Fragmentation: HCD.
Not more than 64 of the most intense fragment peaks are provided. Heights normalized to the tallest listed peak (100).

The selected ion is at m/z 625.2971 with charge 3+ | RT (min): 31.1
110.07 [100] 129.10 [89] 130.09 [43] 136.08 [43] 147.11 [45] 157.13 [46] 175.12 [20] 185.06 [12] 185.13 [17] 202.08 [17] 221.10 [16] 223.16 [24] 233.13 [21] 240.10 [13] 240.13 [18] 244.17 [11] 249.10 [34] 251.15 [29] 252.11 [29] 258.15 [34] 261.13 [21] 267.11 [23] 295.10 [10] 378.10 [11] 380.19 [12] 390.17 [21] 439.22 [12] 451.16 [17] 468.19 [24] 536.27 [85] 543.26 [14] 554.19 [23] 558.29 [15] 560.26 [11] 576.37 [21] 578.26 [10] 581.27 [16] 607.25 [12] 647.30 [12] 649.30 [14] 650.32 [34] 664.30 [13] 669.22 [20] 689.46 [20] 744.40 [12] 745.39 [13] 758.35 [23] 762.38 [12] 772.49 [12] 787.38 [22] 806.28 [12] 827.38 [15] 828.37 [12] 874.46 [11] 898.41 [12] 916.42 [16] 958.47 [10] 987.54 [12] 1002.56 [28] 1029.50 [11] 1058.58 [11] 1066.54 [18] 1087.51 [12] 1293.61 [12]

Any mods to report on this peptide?
No modification to report.

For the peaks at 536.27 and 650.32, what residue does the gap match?
Gap of 114.05 observed, consistent with residue mass 114.04 for asparagine (N).

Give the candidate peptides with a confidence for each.
NSEHITYLEHNPYEK
How sure: 0.99

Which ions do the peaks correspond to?
110.07 is imm(H), 129.10 is y1-H2O, 130.09 is y1-NH3, 136.08 is imm(Y), 147.11 is y1, 185.06 is b2-NH3, 202.08 is b2, 223.16 is int(HI-CO), 233.13 is int(PY-CO), 249.10 is int(EH-H2O), 251.15 is int(HI), 252.11 is int(HN), 258.15 is y2-H2O, 261.13 is int(PY), 267.11 is int(EH), 380.19 is int(EHI), 390.17 is int(PYE), 439.22 is y3, 451.16 is b4-NH3, 468.19 is b4, 536.27 is y4, 543.26 is int(YLEH), 581.27 is b5, 650.32 is y5, 664.30 is b6-H2O, 787.38 is y6, 827.38 is b7-H2O, 898.41 is y7-H2O, 916.42 is y7, 958.47 is b8, 1029.50 is y8, 1087.51 is b9, 1293.61 is y10

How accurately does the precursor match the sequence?
theoretical_mz=625.2954; error=+2.8 ppm.

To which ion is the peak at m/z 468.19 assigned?
At m/z 468.19: b4, corresponding to the first 4 residues (NSEH), charge 1+.

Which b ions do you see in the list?
b2, b4, b5, b8 and b9.